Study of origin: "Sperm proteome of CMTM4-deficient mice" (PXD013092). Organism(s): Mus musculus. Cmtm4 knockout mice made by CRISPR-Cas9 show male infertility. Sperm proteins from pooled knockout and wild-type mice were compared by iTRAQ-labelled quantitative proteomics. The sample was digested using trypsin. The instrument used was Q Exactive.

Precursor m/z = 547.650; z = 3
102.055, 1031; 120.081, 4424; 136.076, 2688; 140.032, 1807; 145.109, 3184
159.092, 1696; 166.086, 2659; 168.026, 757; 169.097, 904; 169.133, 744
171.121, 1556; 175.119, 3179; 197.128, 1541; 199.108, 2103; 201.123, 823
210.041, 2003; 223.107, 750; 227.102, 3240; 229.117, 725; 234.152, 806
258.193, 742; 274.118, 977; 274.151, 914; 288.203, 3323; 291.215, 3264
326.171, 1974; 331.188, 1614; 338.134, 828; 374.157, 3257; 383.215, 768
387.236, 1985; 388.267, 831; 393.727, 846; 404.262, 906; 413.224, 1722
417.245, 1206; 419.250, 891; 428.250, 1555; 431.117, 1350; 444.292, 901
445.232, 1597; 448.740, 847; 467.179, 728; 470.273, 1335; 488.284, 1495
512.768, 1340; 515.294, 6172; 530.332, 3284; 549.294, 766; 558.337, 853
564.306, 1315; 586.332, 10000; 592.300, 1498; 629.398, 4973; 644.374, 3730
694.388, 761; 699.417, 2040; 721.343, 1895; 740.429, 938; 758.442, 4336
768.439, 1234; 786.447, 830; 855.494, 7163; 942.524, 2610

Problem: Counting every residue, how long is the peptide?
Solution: 13 residues long.

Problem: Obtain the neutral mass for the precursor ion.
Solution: 1639.928 Da, from (m/z − 1.00728) × 3.

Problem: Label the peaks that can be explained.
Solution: Imm-E 102.055 | cleaved tag 145.109 | y1 175.119 | internal-PE-CO 199.108 | internal-LS 201.123 | internal-PE 227.102 | internal-EV 229.117 | b1 258.193 | y2 288.203 | internal-PEV 326.171 | b2 387.236 | y3 417.245 | y7++ 428.250 | b3 515.294 | y4 530.332 | a4 558.337 | b4 586.332 | y5 629.398 | b5 699.417 | y6-H2O 740.429 | y6 758.442 | b6-H2O 768.439 | b6 786.447 | y7 855.494 | y8 942.524

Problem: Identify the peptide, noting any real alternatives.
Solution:
* [iTRAQ4plex]-LEQALSPEVLELR, 0.99